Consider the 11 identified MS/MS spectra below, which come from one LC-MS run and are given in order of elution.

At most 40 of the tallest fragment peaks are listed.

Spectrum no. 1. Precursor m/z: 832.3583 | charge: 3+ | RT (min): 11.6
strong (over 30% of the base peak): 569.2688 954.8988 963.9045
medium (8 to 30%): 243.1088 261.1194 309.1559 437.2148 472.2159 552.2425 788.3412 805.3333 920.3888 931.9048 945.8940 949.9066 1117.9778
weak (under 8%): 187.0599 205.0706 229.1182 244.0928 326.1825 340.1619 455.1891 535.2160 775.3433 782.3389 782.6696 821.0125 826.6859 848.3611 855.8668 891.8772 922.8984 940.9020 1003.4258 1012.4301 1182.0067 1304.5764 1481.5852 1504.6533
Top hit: DTTKEDDAVSRGSGEM[+15.9949]SGSPPNQN
How sure: fairly confident
Peaks accounted for: 243.1088 is y2-18 | 244.0928 is y2-17 | 261.1194 is y2 | 309.1559 is PPN internal | 340.1619 is PNQ internal | 437.2148 is PPNQ internal | 455.1891 is y4-17 | 472.2159 is y4 | 552.2425 is y5-17 | 569.2688 is y5 | 782.3389 is y8-18 | 826.6859 is precursor-17^3 | 848.3611 is b16^2 | 891.8772 is b17^2 | 920.3888 is b18^2 | 954.8988 is b19-18^2 | 963.9045 is b19^2 | 1003.4258 is b20-18^2 | 1012.4301 is b20^2 | 1117.9778 is b22^2 | 1182.0067 is b23^2

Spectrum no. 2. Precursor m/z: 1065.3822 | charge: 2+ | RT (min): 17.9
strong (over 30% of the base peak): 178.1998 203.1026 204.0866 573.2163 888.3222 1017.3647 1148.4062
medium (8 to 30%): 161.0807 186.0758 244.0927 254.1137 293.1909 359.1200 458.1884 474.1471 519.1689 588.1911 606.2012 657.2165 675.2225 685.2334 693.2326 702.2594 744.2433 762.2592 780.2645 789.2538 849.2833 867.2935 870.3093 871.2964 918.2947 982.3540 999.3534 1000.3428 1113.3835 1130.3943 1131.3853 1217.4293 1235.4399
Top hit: VDNEDEGEEMSSNSDDSSSP
How sure: fairly confident
Peaks accounted for: 203.1026 is y2 | 244.0927 is NE internal | 359.1200 is DNE internal | 458.1884 is b4 | 474.1471 is DNED internal | 573.2163 is b5 | 685.2334 is b6-17 | 702.2594 is b6 | 870.3093 is b8-18 | 871.2964 is b8-17 | 888.3222 is b8 | 982.3540 is y10 | 999.3534 is b9-18 | 1000.3428 is b9-17 | 1017.3647 is b9 | 1130.3943 is b10-18 | 1131.3853 is b10-17 | 1148.4062 is b10 | 1217.4293 is b11-18 | 1235.4399 is b11

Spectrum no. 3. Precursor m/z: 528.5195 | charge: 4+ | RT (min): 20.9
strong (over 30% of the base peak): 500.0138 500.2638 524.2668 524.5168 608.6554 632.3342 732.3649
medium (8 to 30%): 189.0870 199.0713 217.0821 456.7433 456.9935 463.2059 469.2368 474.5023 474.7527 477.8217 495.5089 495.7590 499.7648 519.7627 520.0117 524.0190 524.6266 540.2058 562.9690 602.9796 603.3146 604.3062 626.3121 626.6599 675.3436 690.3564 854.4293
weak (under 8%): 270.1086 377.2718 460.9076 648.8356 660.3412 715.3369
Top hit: DTAHDLKRDAQKGADRISN
How sure: confident
Peaks accounted for: 189.0870 is a2 | 199.0713 is b2-18 | 217.0821 is b2 | 270.1086 is b3-18 | 456.7433 is y16^4 | 456.9935 is y16^4 iso1 | 474.5023 is y17^4 | 474.7527 is y17^4 iso1 | 499.7648 is y18^4 | 500.0138 is y18^4 iso1 | 500.2638 is y18^4 iso2 | 524.0190 is precursor-18^4 | 524.2668 is precursor-17^4 | 524.5168 is precursor-17^4 iso1 | 524.6266 is y14^3 | 540.2058 is b5 | 562.9690 is y15^3 | 604.3062 is y5 | 608.6554 is y16^3 | 626.3121 is b11^2 | 632.3342 is y17^3 | 660.3412 is b18^3 | 675.3436 is y6 | 690.3564 is b12^2 | 715.3369 is y7-17 | 732.3649 is y7

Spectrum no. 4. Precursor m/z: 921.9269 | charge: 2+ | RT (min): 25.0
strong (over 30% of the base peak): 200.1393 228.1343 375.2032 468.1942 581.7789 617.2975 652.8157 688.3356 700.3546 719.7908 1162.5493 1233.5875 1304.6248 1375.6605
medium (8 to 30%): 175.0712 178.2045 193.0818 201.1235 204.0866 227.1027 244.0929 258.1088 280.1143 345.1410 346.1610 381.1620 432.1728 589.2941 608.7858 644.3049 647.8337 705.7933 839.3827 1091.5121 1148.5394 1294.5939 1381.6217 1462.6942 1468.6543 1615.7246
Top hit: NIFSSGNKDQAAAASTSSS
How sure: confident
Peaks accounted for: 175.0712 is y2-18 | 193.0818 is y2 | 200.1393 is a2 | 228.1343 is b2 | 244.0929 is DQ internal | 280.1143 is y3 | 375.2032 is b3 | 381.1620 is y4 | 468.1942 is y5 | 581.7789 is b11^2 | 608.7858 is b12-17^2 | 617.2975 is b12^2 | 644.3049 is b13-17^2 | 652.8157 is b13^2 | 688.3356 is b14^2 | 1091.5121 is b10 | 1162.5493 is b11 | 1233.5875 is b12 | 1294.5939 is y14 | 1304.6248 is b13 | 1375.6605 is b14 | 1381.6217 is y15 | 1462.6942 is b15 | 1468.6543 is y16 | 1615.7246 is y17

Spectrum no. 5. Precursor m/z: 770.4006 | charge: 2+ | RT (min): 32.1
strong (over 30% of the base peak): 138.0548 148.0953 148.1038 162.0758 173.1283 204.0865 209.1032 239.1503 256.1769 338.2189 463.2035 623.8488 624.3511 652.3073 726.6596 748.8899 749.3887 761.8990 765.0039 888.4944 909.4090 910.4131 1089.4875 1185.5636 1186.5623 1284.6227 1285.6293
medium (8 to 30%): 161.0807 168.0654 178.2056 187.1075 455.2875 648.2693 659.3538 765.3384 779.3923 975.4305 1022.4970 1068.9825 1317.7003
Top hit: VRVYLGAETTRSMG
How sure: fairly confident
Peaks accounted for: 239.1503 is b2-17 | 256.1769 is b2 | 338.2189 is b3-17 | 623.8488 is b11^2 | 652.3073 is y6 | 888.4944 is b8 | 909.4090 is y9 | 910.4131 is y9 iso1 | 1022.4970 is y10 | 1185.5636 is y11 | 1284.6227 is y12

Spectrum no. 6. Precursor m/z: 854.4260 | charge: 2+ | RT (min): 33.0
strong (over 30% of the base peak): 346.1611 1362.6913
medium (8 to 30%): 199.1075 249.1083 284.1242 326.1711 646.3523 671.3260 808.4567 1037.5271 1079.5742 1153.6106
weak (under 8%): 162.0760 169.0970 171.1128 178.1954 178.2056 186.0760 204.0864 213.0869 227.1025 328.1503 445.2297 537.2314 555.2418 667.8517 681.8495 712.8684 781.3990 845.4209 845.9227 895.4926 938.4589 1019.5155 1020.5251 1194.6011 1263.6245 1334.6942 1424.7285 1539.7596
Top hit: APDPSSPGTKVPEVPTE
How sure: confident
Peaks accounted for: 169.0970 is b2 | 171.1128 is PT-28 internal | 199.1075 is PT internal | 213.0869 is PD internal | 227.1025 is PE internal | 249.1083 is y2 | 284.1242 is b3 | 326.1711 is VPE internal | 328.1503 is y3-18 | 346.1611 is y3 | 445.2297 is y4 | 537.2314 is b6-18 | 555.2418 is b6 | 671.3260 is y6 | 681.8495 is b14^2 | 712.8684 is y14^2 | 845.4209 is precursor-18^2 | 845.9227 is precursor-18^2 iso1 | 938.4589 is b10 | 1019.5155 is b11-18 | 1020.5251 is b11-18 iso1 | 1037.5271 is b11 | 1153.6106 is y11 | 1263.6245 is b13 | 1334.6942 is a14 | 1362.6913 is b14 | 1424.7285 is y14 | 1539.7596 is y15

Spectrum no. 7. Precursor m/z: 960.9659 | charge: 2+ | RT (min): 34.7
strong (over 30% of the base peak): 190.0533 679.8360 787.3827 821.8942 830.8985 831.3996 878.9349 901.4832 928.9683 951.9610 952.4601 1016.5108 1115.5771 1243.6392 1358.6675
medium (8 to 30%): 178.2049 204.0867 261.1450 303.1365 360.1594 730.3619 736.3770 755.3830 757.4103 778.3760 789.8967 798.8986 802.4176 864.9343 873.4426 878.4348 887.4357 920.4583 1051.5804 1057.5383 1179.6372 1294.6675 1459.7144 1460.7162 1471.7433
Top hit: [+42.0106]-M[+15.9949]LGGKKEVDVQDTNSLE
How sure: confident
Peaks accounted for: 190.0533 is b1 | 261.1450 is y2 | 303.1365 is b2 | 360.1594 is b3 | 679.8360 is b12^2 | 730.3619 is b13^2 | 778.3760 is b14-18^2 | 787.3827 is b14^2 | 802.4176 is b7 | 821.8942 is b15-18^2 | 830.8985 is b15^2 | 831.3996 is b15^2 iso1 | 878.4348 is b16-18^2 | 878.9349 is b16-17^2 | 887.4357 is b16^2 | 901.4832 is b8 | 928.9683 is precursor-64^2 | 951.9610 is precursor-18^2 | 952.4601 is precursor-17^2 | 1016.5108 is b9 | 1051.5804 is b10-64 | 1115.5771 is b10 | 1179.6372 is b11-64 | 1243.6392 is b11 | 1294.6675 is b12-64 | 1358.6675 is b12 | 1459.7144 is b13 | 1460.7162 is b13 iso1

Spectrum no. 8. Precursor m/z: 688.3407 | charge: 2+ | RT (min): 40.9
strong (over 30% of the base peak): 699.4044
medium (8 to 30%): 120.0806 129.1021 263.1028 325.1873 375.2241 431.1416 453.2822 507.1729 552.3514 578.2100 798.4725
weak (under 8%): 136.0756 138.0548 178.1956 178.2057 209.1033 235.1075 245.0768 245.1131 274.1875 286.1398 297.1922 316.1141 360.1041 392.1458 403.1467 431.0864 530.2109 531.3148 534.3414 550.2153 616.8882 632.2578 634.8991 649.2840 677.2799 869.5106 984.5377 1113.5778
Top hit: FDEDAVPAGVKVE
How sure: confident
Peaks accounted for: 120.0806 is immonium F | 235.1075 is a2 | 245.0768 is DE internal | 263.1028 is b2 | 286.1398 is DAV internal | 316.1141 is EDA internal | 325.1873 is VPAG internal | 360.1041 is DED internal | 375.2241 is y3 | 392.1458 is b3 | 431.1416 is DEDA internal | 453.2822 is PAGVK internal | 507.1729 is b4 | 531.3148 is y5 | 550.2153 is a5 | 552.3514 is PAGVKV internal | 578.2100 is b5 | 649.2840 is a6 | 677.2799 is b6 | 699.4044 is y7 | 798.4725 is y8 | 869.5106 is y9 | 984.5377 is y10 | 1113.5778 is y11

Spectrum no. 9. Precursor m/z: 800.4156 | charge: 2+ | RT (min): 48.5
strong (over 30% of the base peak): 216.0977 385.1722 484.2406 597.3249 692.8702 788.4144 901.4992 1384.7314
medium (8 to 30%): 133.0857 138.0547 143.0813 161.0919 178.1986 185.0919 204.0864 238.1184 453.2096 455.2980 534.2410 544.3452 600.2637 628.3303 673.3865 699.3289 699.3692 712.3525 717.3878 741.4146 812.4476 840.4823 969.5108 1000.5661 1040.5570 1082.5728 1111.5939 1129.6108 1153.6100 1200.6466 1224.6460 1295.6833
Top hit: TNPSAEVIDEKIAAAA
How sure: confident
Peaks accounted for: 143.0813 is y2-18 | 161.0919 is y2 | 185.0919 is PS internal | 216.0977 is b2 | 385.1722 is PSAE internal | 453.2096 is b5-18 | 484.2406 is PSAEV internal | 544.3452 is y6 | 597.3249 is PSAEVI internal | 600.2637 is b6 | 673.3865 is y7 | 692.8702 is y14^2 | 699.3289 is b7 | 788.4144 is y8 | 901.4992 is y9 | 1000.5661 is y10 | 1111.5939 is y11-18 | 1129.6108 is y11 | 1200.6466 is y12 | 1384.7314 is y14

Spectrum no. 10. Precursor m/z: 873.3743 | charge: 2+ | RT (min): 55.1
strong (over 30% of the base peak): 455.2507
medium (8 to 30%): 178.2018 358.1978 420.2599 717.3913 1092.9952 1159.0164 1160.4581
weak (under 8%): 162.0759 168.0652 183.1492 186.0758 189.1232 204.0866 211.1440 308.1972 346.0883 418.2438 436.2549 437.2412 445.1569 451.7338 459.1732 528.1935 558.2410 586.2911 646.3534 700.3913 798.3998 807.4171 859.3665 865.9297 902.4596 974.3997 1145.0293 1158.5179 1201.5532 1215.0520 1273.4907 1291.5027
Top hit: IDDDVTEADADMPPLE
How sure: fairly confident
Peaks accounted for: 183.1492 is PL-28 internal | 211.1440 is PL internal | 308.1972 is PPL internal | 346.0883 is DDD internal | 358.1978 is y3 | 437.2412 is y4-18 | 445.1569 is DDDV internal | 455.2507 is y4 | 459.1732 is b4 | 558.2410 is b5 | 586.2911 is y5 | 859.3665 is b8 | 974.3997 is b9 | 1160.4581 is b11 | 1273.4907 is b12-18 | 1291.5027 is b12

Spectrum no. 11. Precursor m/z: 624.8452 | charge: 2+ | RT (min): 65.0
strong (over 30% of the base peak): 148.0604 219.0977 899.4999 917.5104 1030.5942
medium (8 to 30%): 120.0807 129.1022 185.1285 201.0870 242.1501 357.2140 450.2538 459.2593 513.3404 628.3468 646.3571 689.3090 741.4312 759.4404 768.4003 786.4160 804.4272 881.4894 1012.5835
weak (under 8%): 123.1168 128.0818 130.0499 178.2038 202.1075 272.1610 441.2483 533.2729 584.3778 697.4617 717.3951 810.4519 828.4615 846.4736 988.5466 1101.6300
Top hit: EGFAKIISAIAE
How sure: confident
Peaks accounted for: 120.0807 is immonium F | 130.0499 is y1-18 | 148.0604 is y1 | 185.1285 is AI internal | 201.0870 is y2-18 | 219.0977 is y2 | 272.1610 is ISA internal | 450.2538 is b9-18^2 | 459.2593 is b9^2 | 533.2729 is b5 | 628.3468 is b6-18 | 646.3571 is b6 | 741.4312 is b7-18 | 759.4404 is b7 | 828.4615 is b8-18 | 846.4736 is b8 | 899.4999 is b9-18 | 917.5104 is b9 | 1012.5835 is b10-18 | 1030.5942 is b10 | 1101.6300 is b11

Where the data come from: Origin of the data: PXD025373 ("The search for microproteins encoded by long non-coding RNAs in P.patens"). Source organism: Physcomitrium patens. Peptidomic mass spectrometry of the moss Physcomitrella patens was used to validate translation of small open reading frames predicted in long non-coding RNAs. Endogenous peptide extraction as described previously; LC-MS/MS on a Q Exactive HF. Sample conditions: material: gametophore; extract: endogenous peptides. Peptides analyzed as is, no protease digest. MS2 spectra: HCD, acquired on Q Exactive HF.